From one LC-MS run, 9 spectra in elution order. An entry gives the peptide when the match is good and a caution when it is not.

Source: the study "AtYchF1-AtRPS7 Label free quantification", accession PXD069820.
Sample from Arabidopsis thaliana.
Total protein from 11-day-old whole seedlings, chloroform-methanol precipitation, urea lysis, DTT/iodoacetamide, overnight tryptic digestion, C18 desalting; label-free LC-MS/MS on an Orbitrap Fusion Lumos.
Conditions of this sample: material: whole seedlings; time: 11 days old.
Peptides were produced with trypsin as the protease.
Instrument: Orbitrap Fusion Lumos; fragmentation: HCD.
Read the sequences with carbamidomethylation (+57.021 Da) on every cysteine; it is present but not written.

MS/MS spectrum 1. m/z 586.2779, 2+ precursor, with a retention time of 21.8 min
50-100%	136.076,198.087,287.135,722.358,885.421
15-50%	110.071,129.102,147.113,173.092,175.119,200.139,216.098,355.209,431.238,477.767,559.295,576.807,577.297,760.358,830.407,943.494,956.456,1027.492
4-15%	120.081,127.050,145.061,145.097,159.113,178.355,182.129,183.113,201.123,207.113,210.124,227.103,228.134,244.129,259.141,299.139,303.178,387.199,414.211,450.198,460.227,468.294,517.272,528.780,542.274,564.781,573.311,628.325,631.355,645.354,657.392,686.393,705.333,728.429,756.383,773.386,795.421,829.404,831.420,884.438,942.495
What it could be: unknown
Precursor neutral mass: 1170.541 Da

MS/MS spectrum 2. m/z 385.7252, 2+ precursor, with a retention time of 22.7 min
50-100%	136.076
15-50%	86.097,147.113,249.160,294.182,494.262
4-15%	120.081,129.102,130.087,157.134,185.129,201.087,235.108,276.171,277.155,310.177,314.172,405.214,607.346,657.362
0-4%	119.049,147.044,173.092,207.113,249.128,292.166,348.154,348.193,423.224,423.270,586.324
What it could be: {"LANLDPK": "55%", "LAVEGPGK": "10%", "none of these": "35%"}
Precursor neutral mass: 769.436 Da
Assigned peaks under the best match:
147.11  y1
586.32  y5
657.36  y6
185.13  b2
129.10  y1-H2O
130.09  y1-NH3
157.13  a2
86.10  imm. L/I

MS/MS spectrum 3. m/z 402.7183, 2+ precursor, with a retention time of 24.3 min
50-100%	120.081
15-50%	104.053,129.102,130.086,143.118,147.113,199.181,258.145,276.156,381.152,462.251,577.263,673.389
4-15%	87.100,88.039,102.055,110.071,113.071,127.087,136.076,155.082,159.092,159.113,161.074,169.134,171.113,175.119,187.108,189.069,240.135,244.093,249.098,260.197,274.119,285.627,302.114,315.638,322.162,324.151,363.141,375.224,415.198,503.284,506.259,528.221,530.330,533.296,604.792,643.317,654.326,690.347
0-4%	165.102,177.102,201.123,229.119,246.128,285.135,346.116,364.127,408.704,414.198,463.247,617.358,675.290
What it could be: {"MGIDQLK": "75%", "none of these": "25%"}
Precursor neutral mass: 803.422 Da
Assigned peaks:
147.11  y1
260.20  y2
503.28  y4
673.39  y6
189.07  b2
129.10  y1-H2O
130.09  y1-NH3
161.07  a2
88.04  imm. D
104.05  imm. M

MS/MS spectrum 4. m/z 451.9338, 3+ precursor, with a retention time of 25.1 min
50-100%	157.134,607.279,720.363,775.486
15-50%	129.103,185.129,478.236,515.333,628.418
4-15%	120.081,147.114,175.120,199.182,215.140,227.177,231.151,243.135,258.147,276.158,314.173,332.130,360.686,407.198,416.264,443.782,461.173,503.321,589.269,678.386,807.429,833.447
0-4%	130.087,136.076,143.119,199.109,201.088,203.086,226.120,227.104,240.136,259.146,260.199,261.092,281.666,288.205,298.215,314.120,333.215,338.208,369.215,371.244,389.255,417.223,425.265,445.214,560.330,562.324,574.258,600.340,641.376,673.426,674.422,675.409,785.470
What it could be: no confident match
Precursor neutral mass: 1352.780 Da
A peptide near this m/z would explain some peaks: KFLVQLR/2 at m/z 452.29, with y1 175.12, y2 288.21, b3 389.26, y3 416.26, y4 515.33, y5 628.42, y6 775.49

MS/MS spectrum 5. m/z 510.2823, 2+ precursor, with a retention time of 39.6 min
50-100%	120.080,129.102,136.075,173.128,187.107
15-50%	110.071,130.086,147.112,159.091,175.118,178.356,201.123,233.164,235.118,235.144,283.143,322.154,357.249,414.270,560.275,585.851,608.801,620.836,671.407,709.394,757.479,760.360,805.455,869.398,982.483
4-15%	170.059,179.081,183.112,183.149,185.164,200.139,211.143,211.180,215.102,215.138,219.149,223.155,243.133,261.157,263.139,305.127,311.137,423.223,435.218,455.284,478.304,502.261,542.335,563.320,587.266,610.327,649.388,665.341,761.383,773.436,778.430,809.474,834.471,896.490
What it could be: {"KATLAGAMEK": "55%", "none of these": "45%"}
Precursor neutral mass: 1018.550 Da
Assigned peaks:
147.11  y1
200.14  b2
414.27  b4
542.34  b6
129.10  y1-H2O
130.09  y1-NH3
183.11  b2-NH3

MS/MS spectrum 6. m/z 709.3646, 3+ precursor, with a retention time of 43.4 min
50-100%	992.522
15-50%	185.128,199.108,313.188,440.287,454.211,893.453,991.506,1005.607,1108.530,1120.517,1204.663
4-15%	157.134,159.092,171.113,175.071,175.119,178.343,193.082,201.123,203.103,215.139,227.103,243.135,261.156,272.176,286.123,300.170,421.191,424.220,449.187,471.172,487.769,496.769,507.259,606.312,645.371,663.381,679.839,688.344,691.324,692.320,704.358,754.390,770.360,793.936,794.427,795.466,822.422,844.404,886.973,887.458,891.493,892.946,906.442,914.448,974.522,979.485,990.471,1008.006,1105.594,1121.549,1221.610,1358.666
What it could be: no peptide assigned
Precursor neutral mass: 2125.072 Da

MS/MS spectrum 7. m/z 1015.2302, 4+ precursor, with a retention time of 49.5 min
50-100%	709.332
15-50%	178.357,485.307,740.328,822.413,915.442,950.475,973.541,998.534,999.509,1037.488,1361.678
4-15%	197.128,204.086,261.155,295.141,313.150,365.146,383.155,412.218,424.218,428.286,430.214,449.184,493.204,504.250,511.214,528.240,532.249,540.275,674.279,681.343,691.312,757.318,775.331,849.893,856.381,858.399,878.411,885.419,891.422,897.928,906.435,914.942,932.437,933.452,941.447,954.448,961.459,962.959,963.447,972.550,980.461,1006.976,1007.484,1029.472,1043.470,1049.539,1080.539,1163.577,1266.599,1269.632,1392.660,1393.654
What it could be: none found
Precursor neutral mass: 4056.892 Da

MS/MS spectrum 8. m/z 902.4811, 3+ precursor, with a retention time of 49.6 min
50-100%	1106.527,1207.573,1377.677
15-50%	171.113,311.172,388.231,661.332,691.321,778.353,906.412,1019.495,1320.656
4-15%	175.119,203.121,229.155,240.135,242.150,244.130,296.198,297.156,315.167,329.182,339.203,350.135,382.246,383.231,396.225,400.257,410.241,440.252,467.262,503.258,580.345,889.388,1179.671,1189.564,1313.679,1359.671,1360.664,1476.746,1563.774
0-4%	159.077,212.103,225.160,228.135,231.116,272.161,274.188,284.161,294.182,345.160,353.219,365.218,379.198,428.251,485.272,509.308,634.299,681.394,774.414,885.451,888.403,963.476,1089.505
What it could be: not identified
Precursor neutral mass: 2704.421 Da
A peptide near this m/z would explain some peaks: GLASVGLTSLQSGMDNVR/2 at m/z 902.97, with b2 171.11, y1 175.12, b3 242.15, y2 274.19, b4 329.18, y3 388.23, b5 428.25, b6 485.27, y4 503.26, y5 634.30, y6 691.32, y7 778.35, y8 906.41, y9 1019.50, y10 1106.53, y11 1207.57, y12 1320.66, y13 1377.68, y14 1476.75, y15 1563.77

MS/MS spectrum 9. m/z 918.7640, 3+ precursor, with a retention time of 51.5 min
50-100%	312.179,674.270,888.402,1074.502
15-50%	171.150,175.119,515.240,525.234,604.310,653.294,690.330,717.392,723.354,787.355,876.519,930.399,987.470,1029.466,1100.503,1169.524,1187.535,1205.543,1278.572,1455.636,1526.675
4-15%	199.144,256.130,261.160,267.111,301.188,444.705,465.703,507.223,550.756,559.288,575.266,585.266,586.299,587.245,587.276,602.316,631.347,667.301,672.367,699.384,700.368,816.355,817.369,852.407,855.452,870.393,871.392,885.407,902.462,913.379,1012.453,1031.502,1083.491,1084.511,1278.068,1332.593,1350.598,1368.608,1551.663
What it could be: no peptide assigned
Precursor neutral mass: 2753.270 Da
A peptide near this m/z would explain some peaks: VVPGTGPDQYNVASYMSVTLSCDHR/3 at m/z 918.43, with y1 175.12, b2 199.14, y2 312.18, y5 674.27, y6 787.36, y7 888.40, y8 987.47, y9 1074.50, y10 1205.54, y11 1368.61, y12 1455.64, y13 1526.68